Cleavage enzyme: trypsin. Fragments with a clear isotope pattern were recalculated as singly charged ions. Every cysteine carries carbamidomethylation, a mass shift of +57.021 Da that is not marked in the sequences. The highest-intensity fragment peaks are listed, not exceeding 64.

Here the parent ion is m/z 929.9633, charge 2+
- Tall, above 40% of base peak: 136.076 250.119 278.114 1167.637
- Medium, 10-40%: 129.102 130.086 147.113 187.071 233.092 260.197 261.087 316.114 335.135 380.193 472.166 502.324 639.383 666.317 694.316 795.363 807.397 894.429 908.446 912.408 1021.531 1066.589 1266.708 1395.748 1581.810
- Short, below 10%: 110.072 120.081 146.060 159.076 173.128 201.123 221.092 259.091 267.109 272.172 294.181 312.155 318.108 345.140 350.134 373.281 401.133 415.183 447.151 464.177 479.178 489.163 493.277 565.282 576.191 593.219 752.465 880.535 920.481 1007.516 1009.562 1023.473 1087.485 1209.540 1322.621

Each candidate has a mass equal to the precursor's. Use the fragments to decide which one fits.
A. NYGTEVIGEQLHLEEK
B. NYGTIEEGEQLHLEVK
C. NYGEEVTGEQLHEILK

Answer: C (NYGEEVTGEQLHEILK).

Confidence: 99%
Marked peaks:
* 110.072 = H immonium
* 129.102 = y1-H2O
* 130.086 = y1-NH3
* 136.076 = Y immonium
* 147.113 = y1
* 159.076 = int TG
* 173.128 = int VT-CO
* 187.071 = int GE
* 201.123 = int VT
* 221.092 = int YG
* 250.119 = a2
* 259.091 = int EE
* 260.197 = y2
* 261.087 = b2-NH3
* 267.109 = int HE
* 278.114 = b2
* 316.114 = int GEE
* 318.108 = b3-NH3
* 335.135 = b3
* 350.134 = int YGE
* 373.281 = y3
* 380.193 = int LHE
* 415.183 = int GEEV
* 447.151 = b4-NH3
* 464.177 = b4
* 479.178 = int YGEE
* 493.277 = int LHEI
* 502.324 = y4
* 576.191 = b5-NH3
* 593.219 = b5
* 639.383 = y5
* 752.465 = y6
* 1009.562 = y8
* 1066.589 = y9
* 1167.637 = y10
* 1266.708 = y11
* 1395.748 = y12
* 1581.810 = y14